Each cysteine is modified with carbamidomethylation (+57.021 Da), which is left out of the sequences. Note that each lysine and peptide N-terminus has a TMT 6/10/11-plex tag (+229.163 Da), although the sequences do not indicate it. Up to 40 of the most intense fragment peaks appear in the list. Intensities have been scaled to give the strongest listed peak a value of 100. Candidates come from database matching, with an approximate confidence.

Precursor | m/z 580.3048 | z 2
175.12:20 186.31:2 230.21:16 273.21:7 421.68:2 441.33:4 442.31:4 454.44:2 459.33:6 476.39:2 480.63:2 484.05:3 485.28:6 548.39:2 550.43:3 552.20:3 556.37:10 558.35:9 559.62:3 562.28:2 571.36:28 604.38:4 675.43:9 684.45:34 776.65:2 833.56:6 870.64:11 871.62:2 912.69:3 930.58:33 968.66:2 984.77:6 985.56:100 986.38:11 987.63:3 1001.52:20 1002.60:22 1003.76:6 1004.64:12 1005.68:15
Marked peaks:
175.12 y1
273.21 y2-NH3
459.33 y3-NH3
476.39 y3
485.28 b3
556.37 b4
571.36 parent-H2O++
604.38 y4
675.43 y5
684.45 b5
833.56 y7
870.64 b6
871.62 b6 M+1
968.66 b7-NH3
985.56 b7
986.38 b7 M+1
Shortlist:
1. PGTAQWDR | very strong, 99%
Formula: C48[13C]4H79N14[15N]O15
Calculated mass: 1158.5985 Da
Species: Mus musculus
Neutral mass: 1158.595 Da
Order not fixed by the main ion series: G2-T3

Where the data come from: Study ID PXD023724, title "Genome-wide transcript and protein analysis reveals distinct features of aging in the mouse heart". Sample: Mus musculus. Sample conditions: strain: Diversity Outbred; material: heart; mixed in run: 10 mice of ages 6, 12 and 18 months, both sexes. The peptides come from proteins digested with trypsin. Acquisition details: instrument Orbitrap Fusion, fragmentation CID. Fragment masses are of low resolution, good to about 0.5 m/z.